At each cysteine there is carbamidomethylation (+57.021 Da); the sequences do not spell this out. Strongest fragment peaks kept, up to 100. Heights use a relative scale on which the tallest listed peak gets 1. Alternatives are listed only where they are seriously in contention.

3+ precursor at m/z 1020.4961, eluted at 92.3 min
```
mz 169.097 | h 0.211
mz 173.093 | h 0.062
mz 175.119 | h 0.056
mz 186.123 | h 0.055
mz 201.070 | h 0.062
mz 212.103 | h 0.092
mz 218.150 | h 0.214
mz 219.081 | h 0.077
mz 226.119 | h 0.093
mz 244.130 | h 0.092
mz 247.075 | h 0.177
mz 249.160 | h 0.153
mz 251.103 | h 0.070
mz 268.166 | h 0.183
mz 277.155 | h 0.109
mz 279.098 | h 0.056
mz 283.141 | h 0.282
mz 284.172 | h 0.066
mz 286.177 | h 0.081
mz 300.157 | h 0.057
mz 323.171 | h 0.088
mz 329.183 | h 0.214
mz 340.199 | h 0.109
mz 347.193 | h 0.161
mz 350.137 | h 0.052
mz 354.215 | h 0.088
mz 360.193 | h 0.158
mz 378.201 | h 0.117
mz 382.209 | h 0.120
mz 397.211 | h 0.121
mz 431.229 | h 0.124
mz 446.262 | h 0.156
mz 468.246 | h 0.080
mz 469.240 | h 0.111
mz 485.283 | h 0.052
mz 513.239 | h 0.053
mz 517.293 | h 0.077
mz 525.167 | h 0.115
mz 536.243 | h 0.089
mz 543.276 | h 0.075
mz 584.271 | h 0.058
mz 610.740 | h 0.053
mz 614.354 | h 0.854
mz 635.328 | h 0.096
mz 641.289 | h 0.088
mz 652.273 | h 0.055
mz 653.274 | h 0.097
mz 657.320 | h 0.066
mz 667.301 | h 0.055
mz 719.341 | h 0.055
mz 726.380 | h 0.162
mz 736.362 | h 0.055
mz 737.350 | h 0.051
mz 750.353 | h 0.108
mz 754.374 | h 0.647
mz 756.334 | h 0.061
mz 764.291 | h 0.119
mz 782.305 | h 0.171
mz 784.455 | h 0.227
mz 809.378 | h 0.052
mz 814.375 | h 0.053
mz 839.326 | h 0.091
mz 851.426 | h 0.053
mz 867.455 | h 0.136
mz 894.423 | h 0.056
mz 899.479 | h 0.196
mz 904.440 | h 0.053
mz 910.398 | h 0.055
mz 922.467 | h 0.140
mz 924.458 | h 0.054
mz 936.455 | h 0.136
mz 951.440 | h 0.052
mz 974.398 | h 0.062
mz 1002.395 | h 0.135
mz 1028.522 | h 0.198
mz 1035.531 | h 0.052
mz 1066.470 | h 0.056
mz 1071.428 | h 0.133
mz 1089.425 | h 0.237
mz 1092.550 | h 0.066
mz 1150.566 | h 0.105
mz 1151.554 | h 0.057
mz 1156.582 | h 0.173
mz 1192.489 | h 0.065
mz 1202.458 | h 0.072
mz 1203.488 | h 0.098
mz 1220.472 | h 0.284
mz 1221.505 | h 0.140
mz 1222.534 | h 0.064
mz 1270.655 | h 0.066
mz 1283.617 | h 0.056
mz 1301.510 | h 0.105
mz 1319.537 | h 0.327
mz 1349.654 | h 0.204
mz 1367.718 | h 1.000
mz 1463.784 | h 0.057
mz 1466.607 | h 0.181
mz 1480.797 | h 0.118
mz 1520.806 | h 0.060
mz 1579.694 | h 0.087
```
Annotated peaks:
| m/z | ion |
|---|---|
| 218.150 | y2 |
| 347.193 | y3 |
| 446.262 | y4 |
| 517.293 | y5 |
| 614.354 | y6 |
| 784.455 | y8 |
| 899.479 | y9 |
| 1028.522 | y10 |
| 1270.655 | y12 |
| 1367.718 | y13 |
| 1480.797 | y14 |
| 247.075 | b2 |
| 525.167 | b4 |
| 782.305 | b6 |
| 839.326 | b7 |
| 1002.395 | b8 |
| 1089.425 | b9 |
| 1220.472 | b10 |
| 610.740 | b10^2 |
| 1319.537 | b11 |
| 1466.607 | b12 |
| 1579.694 | b13 |
| 329.183 | y3-H2O |
| 1463.784 | y14-NH3 |
| 764.291 | b6-H2O |
| 1071.428 | b9-H2O |
| 1202.458 | b10-H2O |
| 1301.510 | b11-H2O |
| 219.081 | a2 |
| 974.398 | a8 |
| 169.097 | internal PA |
| 212.103 | internal PN |
| 244.130 | internal DK |
| 251.103 | internal YS |
| 268.166 | internal GLP |
| 279.098 | internal DY |
| 300.157 | internal AVE |
| 340.199 | internal PNK |
| 350.137 | internal EGY |
| 397.211 | internal PAVE |
| 468.246 | internal PAVEA |
| 469.240 | internal PNKE |
| 584.271 | internal PNKED |
| 641.289 | internal PNKEDG |
Likeliest peptide: MDYDKEGYSMVFILPNKEDGLPAVEAK
Reliability: 0.99
Elemental formula: C137H211N31O44S2
Calculated monoisotopic mass: 3058.4668 Da
Explained intensity: 57%
Bond coverage: 20 of 26
Neutral mass: 3058.466 Da
Order taken from the database: M1-D2, Y3-D4, K5-E6, N16-K17, G20-L21, A26-K27

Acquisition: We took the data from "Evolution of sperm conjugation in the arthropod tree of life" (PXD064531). Proteins were cut into peptides with trypsin. Mass spectrometer: Orbitrap Fusion Lumos.